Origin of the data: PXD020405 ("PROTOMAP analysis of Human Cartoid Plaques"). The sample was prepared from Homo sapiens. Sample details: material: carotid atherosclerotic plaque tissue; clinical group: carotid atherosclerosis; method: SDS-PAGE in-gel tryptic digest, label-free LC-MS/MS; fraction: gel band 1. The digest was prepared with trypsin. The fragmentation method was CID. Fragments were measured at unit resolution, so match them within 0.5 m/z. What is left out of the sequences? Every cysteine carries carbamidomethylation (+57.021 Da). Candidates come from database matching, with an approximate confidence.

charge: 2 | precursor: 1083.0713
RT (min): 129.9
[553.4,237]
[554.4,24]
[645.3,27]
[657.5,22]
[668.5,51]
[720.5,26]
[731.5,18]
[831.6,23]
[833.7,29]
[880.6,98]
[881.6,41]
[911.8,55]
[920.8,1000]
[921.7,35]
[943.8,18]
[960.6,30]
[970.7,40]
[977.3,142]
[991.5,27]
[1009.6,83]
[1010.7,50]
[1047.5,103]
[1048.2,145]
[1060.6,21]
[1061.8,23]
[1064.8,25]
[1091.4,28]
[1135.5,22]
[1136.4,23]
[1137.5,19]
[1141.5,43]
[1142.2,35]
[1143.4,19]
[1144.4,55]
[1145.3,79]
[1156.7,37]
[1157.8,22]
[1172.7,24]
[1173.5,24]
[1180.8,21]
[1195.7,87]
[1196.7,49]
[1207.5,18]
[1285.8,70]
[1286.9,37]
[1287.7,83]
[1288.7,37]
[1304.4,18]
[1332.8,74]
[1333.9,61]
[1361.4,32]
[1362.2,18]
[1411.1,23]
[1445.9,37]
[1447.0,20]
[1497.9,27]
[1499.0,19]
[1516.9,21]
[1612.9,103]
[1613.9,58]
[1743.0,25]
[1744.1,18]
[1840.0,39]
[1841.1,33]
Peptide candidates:
1. VLLPPEALHWEPDDAPIPR | 0.99
Molecular formula: C101H153N25O28 | Theoretical neutral mass: 2164.1317 Da | Mass error: -1.7 ppm | Explained intensity: 69% | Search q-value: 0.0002 | From protein: Stabilin-1 (STAB1, Q9NY15) | Residues: 1707-1725 | Species: Homo sapiens | Order not fixed by the main ion series: V1-L2, P5-E6, P12-D13, A15-R19
Identified fragments:
553.4,y5
668.5,y6
880.6,y8
1009.6,y9
1195.7,y10
1332.8,y11
1445.9,y12
1516.9,y13
1743.0,y15
1840.0,y16
920.8,y16 2+
977.3,y17 2+
720.5,b7
833.7,b8
970.7,b9
1156.7,b10
1285.8,b11
1497.9,b13
1612.9,b14
554.4,y5 M+1
881.6,y8 M+1
1010.7,y9 M+1
1157.8,b10 M+1
1196.7,y10 M+1
1286.9,b11 M+1
1333.9,y11 M+1
1447.0,y12 M+1
1613.9,b14 M+1
1744.1,y15 M+1
1841.1,y16 M+1